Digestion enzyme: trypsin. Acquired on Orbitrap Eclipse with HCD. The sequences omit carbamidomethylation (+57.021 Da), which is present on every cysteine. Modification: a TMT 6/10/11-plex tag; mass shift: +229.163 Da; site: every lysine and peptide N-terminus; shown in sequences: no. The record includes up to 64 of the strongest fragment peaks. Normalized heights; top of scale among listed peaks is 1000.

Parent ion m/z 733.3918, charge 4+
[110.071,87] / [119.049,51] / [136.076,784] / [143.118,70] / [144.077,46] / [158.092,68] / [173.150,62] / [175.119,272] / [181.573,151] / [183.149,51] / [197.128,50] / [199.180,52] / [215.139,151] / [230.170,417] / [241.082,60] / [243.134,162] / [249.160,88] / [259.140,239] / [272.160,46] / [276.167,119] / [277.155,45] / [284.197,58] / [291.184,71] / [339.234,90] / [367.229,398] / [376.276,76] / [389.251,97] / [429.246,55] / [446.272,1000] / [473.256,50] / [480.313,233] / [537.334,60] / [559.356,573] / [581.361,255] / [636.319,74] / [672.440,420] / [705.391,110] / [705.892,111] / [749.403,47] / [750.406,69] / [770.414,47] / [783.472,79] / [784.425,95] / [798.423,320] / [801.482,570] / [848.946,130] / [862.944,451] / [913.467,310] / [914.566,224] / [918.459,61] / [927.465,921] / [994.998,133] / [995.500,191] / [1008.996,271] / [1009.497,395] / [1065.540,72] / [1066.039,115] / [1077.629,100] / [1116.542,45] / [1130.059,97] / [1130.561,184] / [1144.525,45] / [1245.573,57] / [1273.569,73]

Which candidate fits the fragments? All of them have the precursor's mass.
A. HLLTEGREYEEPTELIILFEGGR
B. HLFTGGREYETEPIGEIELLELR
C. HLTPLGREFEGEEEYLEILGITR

Answer: C

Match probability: 0.99
Explained peaks:
immonium H: 110.071
immonium Y: 136.076
y1-NH3: 158.092
y1: 175.119
internal-LT-H2O: 197.128
internal-LT: 215.139
cleaved tag: 230.170
internal-LE: 243.134
internal-YL-CO: 249.160
y2-NH3: 259.140
internal-GIT: 272.160
y2: 276.167
internal-YL: 277.155
internal-ILG: 284.197
b3 2+: 291.184
a1: 339.234
b1: 367.229
y3: 389.251
y4-NH3: 429.246
y4: 446.272
b2: 480.313
y5: 559.356
b3: 581.361
y6: 672.440
b10 2+: 705.391
b10 2+ iso1: 705.892
y7-H2O: 783.472
b12 2+: 798.423
y7: 801.482
b13 2+: 862.944
y8: 914.566
b14-H2O 2+: 918.459
b14 2+: 927.465
b15 2+: 1008.996
b15 2+ iso1: 1009.497
b16 2+: 1065.540
b16 2+ iso1: 1066.039
y9: 1077.629
b17 2+: 1130.059
b17 2+ iso1: 1130.561